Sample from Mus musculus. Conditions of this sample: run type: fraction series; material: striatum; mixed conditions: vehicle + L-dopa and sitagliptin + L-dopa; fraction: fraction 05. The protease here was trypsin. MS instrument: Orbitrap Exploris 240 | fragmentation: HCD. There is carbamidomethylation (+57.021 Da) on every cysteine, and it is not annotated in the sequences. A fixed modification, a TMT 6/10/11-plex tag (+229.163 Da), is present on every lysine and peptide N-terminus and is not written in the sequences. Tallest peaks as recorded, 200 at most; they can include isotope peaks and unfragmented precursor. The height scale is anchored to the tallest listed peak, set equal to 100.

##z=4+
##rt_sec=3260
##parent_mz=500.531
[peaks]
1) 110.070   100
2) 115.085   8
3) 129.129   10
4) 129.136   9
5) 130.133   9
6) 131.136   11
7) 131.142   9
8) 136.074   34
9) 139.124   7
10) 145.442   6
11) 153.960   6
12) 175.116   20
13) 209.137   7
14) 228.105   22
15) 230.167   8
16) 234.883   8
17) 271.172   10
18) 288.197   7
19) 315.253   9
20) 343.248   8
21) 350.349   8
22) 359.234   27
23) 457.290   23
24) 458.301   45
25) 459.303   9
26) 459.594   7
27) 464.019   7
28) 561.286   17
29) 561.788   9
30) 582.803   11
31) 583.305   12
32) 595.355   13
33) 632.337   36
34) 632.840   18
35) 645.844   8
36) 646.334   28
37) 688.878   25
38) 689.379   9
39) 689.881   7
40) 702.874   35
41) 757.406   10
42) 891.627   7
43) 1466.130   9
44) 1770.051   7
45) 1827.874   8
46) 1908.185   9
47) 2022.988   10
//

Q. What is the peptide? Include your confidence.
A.
#1 INYTEDRAVLHVALR (very high)

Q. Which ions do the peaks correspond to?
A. 110.070 immonium H, 129.129 reporter, 129.136 reporter, 130.133 reporter, 131.136 reporter, 131.142 reporter, 136.074 immonium Y, 175.116 y1+, 230.167 tag ion, 271.172 y2-NH3+, 288.197 y2+, 315.253 a1+, 343.248 b1+, 359.234 y3+, 457.290 b2+, 458.301 y4+, 459.303 y4+ iso1, 561.286 b7++, 561.788 b7++ iso1, 595.355 y5+, 646.334 b9++, 702.874 b10++